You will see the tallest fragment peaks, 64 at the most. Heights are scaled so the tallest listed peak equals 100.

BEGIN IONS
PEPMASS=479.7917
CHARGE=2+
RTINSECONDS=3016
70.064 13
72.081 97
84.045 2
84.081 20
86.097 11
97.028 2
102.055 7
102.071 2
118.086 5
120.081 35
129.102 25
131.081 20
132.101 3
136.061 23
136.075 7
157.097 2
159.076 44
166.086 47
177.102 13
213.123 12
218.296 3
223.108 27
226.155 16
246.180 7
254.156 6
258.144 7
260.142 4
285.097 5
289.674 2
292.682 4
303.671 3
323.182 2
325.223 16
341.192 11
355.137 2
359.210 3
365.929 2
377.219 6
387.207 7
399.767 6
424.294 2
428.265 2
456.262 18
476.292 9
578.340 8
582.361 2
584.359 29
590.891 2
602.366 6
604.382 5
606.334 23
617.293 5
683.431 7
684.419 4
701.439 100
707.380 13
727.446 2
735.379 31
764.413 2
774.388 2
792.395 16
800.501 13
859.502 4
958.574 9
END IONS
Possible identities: {"SAVPKVMKV": "firm, 99%"}
Chemical formula: C43H79N11O11S; Precursor error: +0.8 ppm; Bonds covered: 7 of 8; Source protein: ADP-ribosylation factor-binding protein GGA1 (GGA1, Q9UJY5); Location: 562-570; Organism: Homo sapiens; Observed mass: 957.569 Da; Order not fixed by the main ion series: S1-A2
Peak labels: y1+ (118.086), y2+ (246.180), y3+ (377.219), y4+ (476.292), y5+ (604.382), y6+ (701.439), y7+ (800.501), b2+ (159.076), b3+ (258.144), b6+ (582.361), y3-H2O+ (359.210), y6-NH3+ (684.419), a2+ (131.081), prec+ (958.574), internal VPK (325.223), internal VPKV (424.294), internal PKVM (456.262), internal PKVMK (584.359), immonium P (70.064), immonium V (72.081), immonium K-NH3 (84.081)

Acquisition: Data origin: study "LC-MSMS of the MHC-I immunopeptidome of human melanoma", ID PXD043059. Species: Homo sapiens. Recorded for this sample: extract: MHC class I immunoprecipitated peptides. Proteolytic digestion was not part of the sample preparation. Recorded on orbitrap.